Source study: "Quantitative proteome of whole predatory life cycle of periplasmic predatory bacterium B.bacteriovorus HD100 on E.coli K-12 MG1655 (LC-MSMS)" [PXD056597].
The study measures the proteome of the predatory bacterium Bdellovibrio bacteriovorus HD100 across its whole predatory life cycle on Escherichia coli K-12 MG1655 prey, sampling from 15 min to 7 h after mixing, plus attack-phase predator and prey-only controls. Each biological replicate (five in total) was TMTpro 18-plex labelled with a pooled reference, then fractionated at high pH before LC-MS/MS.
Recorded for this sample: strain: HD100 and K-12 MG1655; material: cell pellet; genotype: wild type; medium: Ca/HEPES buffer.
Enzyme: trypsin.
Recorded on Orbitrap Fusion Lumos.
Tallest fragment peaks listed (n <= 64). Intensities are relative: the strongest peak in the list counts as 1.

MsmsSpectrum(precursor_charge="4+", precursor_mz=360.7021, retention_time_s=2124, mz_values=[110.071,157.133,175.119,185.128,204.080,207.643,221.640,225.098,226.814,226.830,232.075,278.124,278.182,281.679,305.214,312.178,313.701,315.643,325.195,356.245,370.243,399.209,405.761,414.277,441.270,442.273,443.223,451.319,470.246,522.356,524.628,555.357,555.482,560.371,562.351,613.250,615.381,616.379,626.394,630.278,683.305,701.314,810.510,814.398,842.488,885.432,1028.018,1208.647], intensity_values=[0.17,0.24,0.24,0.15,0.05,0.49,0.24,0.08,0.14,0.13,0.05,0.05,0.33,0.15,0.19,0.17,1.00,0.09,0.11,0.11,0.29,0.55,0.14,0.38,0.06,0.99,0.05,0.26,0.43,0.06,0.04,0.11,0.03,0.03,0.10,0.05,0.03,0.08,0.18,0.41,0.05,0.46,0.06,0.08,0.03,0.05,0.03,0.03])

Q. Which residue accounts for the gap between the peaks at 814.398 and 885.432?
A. Gap: 71.034 | Match: alanine (A) | Residue mass: 71.037

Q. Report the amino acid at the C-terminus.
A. Arginine, written R.

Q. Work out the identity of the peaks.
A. 175.119 y1, 312.178 y2, 399.209 y3, 470.246 y4, 630.278 y5, 315.643 y5++, 701.314 y6, 814.398 y7, 885.432 y8, 443.223 y8++, 442.273 b1, 221.640 b1++, 555.357 b2, 278.182 b2++, 626.394 b3, 313.701 b3++, 370.243 b4++, 810.510 b5, 405.761 b5++, 613.250 y5-NH3, 683.305 y6-H2O, 414.277 a1, 157.133 int IA-CO, 185.128 int IA, 204.080 int AC[Carbamidomethyl]-CO, 225.098 int SH, 232.075 int AC[Carbamidomethyl], 110.071 imm(H), 305.214 whole tag

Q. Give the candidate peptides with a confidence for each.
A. [TMTpro]-HIALAC[Carbamidomethyl]ASHR
Confidence: 99%

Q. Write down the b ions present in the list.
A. b1, b2, b3, b4 and b5.

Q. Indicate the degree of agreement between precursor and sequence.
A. With a calculated m/z of 360.7020, the error comes to +0.3 ppm.

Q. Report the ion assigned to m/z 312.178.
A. The ion observed at m/z 312.178 is y2. It represents the last 2 residues (HR), charge 1+.